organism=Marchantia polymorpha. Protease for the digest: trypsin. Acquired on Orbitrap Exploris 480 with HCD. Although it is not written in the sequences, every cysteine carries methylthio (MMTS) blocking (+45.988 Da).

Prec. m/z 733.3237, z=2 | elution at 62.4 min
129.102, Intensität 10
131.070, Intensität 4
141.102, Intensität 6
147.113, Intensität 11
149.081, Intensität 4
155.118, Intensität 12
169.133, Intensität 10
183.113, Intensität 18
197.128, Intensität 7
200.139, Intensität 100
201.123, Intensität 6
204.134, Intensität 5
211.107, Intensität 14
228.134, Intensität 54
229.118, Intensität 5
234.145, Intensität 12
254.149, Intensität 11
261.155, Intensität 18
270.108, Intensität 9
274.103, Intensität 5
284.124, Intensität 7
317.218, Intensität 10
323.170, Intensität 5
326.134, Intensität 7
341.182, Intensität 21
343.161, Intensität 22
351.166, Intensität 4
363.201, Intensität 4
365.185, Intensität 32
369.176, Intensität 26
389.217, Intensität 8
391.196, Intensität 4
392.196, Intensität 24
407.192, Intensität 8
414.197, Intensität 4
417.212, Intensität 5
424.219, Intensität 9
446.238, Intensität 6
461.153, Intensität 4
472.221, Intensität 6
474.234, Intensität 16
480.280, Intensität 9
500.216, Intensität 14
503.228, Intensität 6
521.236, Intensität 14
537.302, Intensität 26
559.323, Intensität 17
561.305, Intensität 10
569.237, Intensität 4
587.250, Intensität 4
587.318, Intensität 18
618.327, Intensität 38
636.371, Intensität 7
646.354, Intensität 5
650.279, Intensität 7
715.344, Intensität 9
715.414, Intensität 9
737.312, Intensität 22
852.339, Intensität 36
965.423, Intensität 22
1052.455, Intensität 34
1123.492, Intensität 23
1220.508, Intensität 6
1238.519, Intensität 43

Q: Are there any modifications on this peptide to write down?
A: Negative.

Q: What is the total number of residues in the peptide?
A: Residue count: 14.

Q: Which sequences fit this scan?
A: NLDASLDSEEMGGK
Confidence: very high, 99%

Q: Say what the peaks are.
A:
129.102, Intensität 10 y1-H2O
131.070, Intensität 4 ?
141.102, Intensität 6 ?
147.113, Intensität 11 y1
149.081, Intensität 4 ?
155.118, Intensität 12 ?
169.133, Intensität 10 ?
183.113, Intensität 18 SL-H2O internal
197.128, Intensität 7 ?
200.139, Intensität 100 a2
201.123, Intensität 6 SL internal
204.134, Intensität 5 y2
211.107, Intensität 14 b2-NH3
228.134, Intensität 54 b2
229.118, Intensität 5 LD internal
234.145, Intensität 12 ?
254.149, Intensität 11 ?
261.155, Intensität 18 y3
270.108, Intensität 9 ?
274.103, Intensität 5 DAS internal
284.124, Intensität 7 ?
317.218, Intensität 10 ?
323.170, Intensität 5 ?
326.134, Intensität 7 b3-NH3
341.182, Intensität 21 ?
343.161, Intensität 22 b3
351.166, Intensität 4 ?
363.201, Intensität 4 ?
365.185, Intensität 32 ?
369.176, Intensität 26 ?
389.217, Intensität 8 ?
391.196, Intensität 4 ?
392.196, Intensität 24 y4
407.192, Intensität 8 ?
414.197, Intensität 4 b4
417.212, Intensität 5 ?
424.219, Intensität 9 ?
446.238, Intensität 6 ?
461.153, Intensität 4 DSEE internal
472.221, Intensität 6 ?
474.234, Intensität 16 ?
480.280, Intensität 9 ?
500.216, Intensität 14 ?
503.228, Intensität 6 y5-H2O
521.236, Intensität 14 y5
537.302, Intensität 26 ?
559.323, Intensität 17 ?
561.305, Intensität 10 ?
569.237, Intensität 4 ?
587.250, Intensität 4 ?
587.318, Intensität 18 ?
618.327, Intensität 38 ?
636.371, Intensität 7 ?
646.354, Intensität 5 ?
650.279, Intensität 7 y6
715.344, Intensität 9 ?
715.414, Intensität 9 ?
737.312, Intensität 22 y7
852.339, Intensität 36 y8
965.423, Intensität 22 y9
1052.455, Intensität 34 y10
1123.492, Intensität 23 y11
1220.508, Intensität 6 y12-H2O
1238.519, Intensität 43 y12

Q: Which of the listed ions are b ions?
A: b2, b3 and b4.

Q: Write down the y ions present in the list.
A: y1, y2, y3, y4, y5, y6, y7, y8, y9, y10, y11 and y12.